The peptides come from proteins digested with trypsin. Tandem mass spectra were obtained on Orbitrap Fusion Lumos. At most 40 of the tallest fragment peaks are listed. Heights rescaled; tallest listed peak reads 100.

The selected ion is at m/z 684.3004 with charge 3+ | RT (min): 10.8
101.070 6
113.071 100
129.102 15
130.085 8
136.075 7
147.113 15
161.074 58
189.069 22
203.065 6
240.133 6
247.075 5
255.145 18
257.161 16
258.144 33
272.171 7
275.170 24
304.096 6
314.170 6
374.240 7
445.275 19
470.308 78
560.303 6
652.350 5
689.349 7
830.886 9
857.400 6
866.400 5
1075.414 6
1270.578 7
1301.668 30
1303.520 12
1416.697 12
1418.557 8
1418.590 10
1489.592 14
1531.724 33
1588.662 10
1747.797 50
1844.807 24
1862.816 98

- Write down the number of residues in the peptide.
  The peptide is 18 residues long.

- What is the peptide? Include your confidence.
  #1 GMDSEDDLRDEVEDAVQK (0.99)

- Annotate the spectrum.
  147.113 y1
275.170 y2
374.240 y3
445.275 y4
560.303 y5
689.349 y6
1301.668 y11
1416.697 y12
1531.724 y13
830.886 y14++
1747.797 y15
1862.816 y16
189.069 b2
304.096 b3
129.102 y1-H2O
130.085 y1-NH3
257.161 y2-H2O
258.144 y2-NH3
1844.807 y16-H2O
161.074 a2
203.065 int DS
247.075 int MD
101.070 imm. Q

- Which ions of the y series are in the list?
  y1, y2, y3, y4, y5, y6, y11, y12, y13, y14, y15 and y16.

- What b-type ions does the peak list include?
  b2 and b3.

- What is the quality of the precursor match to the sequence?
  Since the calculated m/z is 684.3005, the error works out to -0.2 ppm.